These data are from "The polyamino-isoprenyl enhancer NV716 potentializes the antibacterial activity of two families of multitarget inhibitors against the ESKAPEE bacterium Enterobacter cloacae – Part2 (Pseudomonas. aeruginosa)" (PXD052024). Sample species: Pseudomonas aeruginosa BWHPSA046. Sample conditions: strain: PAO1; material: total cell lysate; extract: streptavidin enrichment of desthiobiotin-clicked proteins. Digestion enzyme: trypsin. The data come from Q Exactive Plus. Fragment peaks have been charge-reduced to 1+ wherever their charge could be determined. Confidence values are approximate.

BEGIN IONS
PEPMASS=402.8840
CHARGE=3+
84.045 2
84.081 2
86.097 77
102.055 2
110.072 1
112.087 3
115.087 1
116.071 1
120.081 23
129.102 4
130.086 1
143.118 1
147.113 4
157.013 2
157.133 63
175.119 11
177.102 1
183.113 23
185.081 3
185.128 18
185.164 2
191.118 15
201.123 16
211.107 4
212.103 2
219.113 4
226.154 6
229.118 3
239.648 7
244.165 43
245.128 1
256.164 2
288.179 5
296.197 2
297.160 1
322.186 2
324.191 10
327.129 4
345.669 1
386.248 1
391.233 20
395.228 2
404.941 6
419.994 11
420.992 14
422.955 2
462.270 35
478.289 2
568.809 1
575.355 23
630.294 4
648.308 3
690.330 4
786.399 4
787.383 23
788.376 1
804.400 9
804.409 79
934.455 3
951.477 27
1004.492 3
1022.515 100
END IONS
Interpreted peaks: 175.12 (y1) | 478.29 (y3) | 239.65 (y3++) | 297.16 (y4++) | 804.41 (y6) | 951.48 (y7) | 1022.52 (y8) | 185.13 (b2) | 256.16 (b3) | 690.33 (y5-NH3) | 345.67 (y5-NH3++) | 786.40 (y6-H2O) | 787.38 (y6-NH3) | 934.46 (y7-NH3) | 157.13 (a2) | 191.12 (internal AF-CO) | 212.10 (internal PN) | 219.11 (internal AF) | 245.13 (internal FP) | 327.13 (internal PND) | 630.29 (internal PNDFR) | 86.10 (imm L/I) | 112.09 (imm R-NH3) | 120.08 (imm F)
Proposed peptide: AIAFPNDFRR [very high, 99%]
Chemical formula: C55H83N17O14; Monoisotopic mass: 1205.6305 Da; Error: -0.3 ppm; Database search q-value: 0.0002; From protein: Lysine--tRNA ligase (lysS, Q9HXU0); Location: 34-43; Organism: Pseudomonas aeruginosa; Measured neutral mass: 1205.630 Da; Residues whose order the peaks leave open: A1-I2, P5-N6, F8-R9